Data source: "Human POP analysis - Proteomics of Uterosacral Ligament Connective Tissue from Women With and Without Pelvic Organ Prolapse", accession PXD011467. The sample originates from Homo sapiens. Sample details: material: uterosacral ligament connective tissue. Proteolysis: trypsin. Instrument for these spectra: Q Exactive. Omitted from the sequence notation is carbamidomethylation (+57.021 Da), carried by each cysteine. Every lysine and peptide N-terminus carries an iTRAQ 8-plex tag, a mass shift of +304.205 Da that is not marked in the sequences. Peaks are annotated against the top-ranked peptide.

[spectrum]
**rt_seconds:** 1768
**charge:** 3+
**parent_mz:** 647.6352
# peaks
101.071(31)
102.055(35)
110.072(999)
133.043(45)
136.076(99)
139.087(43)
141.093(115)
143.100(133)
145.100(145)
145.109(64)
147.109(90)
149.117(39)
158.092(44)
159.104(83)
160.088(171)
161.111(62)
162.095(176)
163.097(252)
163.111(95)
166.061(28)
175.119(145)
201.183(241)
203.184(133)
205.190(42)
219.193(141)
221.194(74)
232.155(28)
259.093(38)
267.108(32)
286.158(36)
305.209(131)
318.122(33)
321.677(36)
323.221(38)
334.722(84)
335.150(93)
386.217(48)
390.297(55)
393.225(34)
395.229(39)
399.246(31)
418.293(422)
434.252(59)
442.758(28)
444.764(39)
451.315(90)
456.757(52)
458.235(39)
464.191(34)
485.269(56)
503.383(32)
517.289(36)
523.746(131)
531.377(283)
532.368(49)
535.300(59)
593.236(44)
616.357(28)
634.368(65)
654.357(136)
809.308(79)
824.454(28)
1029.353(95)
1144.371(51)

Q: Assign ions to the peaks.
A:
102.055 imm E
110.072 imm H
133.043 imm C(cam)
136.076 imm Y
158.092 y1-NH3
175.119 y1
259.093 int EE
267.108 int HE
318.122 y2-NH3
334.722 b3^2
335.150 y2
390.297 a1
399.246 b4^2
418.293 b1
456.757 b5^2
464.191 y3
485.269 b6^2
503.383 a2
531.377 b2
593.236 y4
809.308 y6

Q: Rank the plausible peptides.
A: IIHEDGYSEEECR - 0.99

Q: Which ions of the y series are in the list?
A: y1, y2, y3, y4 and y6.

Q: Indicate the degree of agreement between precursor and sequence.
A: The mass error is -2.6 ppm, as the calculated m/z is 647.6369.